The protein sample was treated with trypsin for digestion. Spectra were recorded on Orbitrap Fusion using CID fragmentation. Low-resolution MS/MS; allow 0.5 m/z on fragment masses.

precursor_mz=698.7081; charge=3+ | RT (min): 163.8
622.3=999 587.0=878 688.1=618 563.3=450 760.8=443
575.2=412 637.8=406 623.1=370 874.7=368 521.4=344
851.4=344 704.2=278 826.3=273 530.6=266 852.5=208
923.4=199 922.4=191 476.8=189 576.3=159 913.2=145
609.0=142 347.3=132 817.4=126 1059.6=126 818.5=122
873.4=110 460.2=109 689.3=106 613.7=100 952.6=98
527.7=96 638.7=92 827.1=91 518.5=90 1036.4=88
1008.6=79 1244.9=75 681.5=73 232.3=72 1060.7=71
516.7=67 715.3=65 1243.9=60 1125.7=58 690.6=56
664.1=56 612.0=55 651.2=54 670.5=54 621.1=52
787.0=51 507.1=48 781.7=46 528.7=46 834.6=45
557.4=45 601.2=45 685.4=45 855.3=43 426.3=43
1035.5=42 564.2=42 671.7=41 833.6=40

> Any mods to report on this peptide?
Yes. What should be reported: a TMT 6/10/11-plex tag on the N-terminus.

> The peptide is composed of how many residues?
The peptide is 17 residues long.

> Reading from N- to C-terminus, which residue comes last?
Arginine (R).

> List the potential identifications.
(+229.16)-LASVDGTWLAYLDIDGR, 99%

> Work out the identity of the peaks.
- 232.3: y2
- 347.3: y3
- 426.3: y7++
- 460.2: y4
- 518.5: y9++
- 521.4: b8-H2O++
- 530.6: b8++
- 575.2: y5
- 576.3: y5 iso1
- 587.0: b9++
- 622.3: b10++
- 681.5: y12-H2O++
- 690.6: y12++
- 704.2: b11++
- 715.3: b5
- 760.8: b12++
- 851.4: y7
- 852.5: y7 iso1
- 873.4: b7
- 874.7: b14++
- 922.4: y8
- 1035.5: y9
- 1059.6: b8
- 1060.7: b8 iso1

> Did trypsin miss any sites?
None.

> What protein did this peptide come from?
Oxysterol-binding protein 9 (PAPYR_4376, A0ABQ8USB9), residues 365 to 381.

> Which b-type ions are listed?
b5, b7, b8, b9, b10, b11, b12 and b14.